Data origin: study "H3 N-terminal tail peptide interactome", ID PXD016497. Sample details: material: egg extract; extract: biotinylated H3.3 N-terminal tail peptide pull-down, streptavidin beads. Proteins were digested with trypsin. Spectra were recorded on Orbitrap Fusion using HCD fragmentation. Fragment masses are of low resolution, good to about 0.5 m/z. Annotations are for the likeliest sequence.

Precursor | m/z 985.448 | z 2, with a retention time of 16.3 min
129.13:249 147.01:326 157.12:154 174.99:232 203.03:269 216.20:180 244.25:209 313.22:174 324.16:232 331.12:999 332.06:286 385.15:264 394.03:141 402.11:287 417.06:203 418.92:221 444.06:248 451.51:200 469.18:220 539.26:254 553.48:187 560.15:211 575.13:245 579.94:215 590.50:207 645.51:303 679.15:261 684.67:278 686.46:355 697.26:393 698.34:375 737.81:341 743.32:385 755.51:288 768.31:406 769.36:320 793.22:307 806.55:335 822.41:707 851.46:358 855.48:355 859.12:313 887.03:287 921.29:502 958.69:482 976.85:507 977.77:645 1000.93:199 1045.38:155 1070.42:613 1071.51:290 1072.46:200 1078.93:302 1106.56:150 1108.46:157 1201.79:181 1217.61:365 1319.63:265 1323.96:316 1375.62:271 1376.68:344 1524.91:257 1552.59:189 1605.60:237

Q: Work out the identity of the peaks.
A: y1 or a2 147.01, b2-H2O 157.12, b2 174.99, y3 331.12, y4-NH3 385.15, y4 402.11, y6 560.15, y7 697.26, y8 768.31, p-H2O(2+) 976.85, y11 1070.42, y11 isotope 1071.51, y12 1217.61, y14 1375.62

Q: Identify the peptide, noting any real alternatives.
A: SSSADFGTFNSTAHSAAPSK
Est. probability: 99%
Lower-ranked matches: none in contention